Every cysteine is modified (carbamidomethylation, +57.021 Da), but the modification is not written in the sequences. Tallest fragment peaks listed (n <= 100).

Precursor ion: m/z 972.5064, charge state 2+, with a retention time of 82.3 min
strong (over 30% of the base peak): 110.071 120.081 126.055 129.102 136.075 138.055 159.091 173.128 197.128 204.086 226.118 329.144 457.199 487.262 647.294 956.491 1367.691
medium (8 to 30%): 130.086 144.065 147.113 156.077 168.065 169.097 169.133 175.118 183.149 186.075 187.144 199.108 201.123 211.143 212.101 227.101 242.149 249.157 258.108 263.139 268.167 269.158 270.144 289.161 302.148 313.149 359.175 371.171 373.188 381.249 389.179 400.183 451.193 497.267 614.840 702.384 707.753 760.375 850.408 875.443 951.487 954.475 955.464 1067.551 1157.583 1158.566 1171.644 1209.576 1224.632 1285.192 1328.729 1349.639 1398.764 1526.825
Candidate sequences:
- TVSAFAPISNPVLCPWGK	probable
Molecular formula: C90H138N22O24S
Precursor mass error: +0.4 ppm
Bond coverage: 8 of 17
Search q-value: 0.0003
From protein: Coiled-coil domain-containing protein 39 (LOC412193, A0A7M7L3N2)
Order taken from the database: T1-V2, S3-A6, P7-I8, S9-N10, P11-V12, P15-G17
Fragment matches: 120.081: F immonium, 129.102: y1-H2O, 130.086: y1-NH3, 147.113: y1, 159.091: W immonium, 173.128: a2, 201.123: b2, 270.144: b3-H2O, 371.171: internal-LCP, 373.188: y3-NH3, 487.262: y4, 647.294: y5, 760.375: y6, 956.491: y8, 1067.551: b11-H2O, 1157.583: y10, 1367.691: y12

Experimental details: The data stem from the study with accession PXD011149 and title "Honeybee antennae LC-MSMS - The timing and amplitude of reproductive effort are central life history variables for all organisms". The biological material was derived from Apis mellifera. The study asks why honey bees selected for royal jelly production raise far more queens, focusing on sensory differences in nurse bees. Antennal proteomes of nurse bees from unselected Italian bees and royal jelly bees (3 colonies each) were compared by label-free quantification. Protease: trypsin. MS/MS acquired on Q Exactive.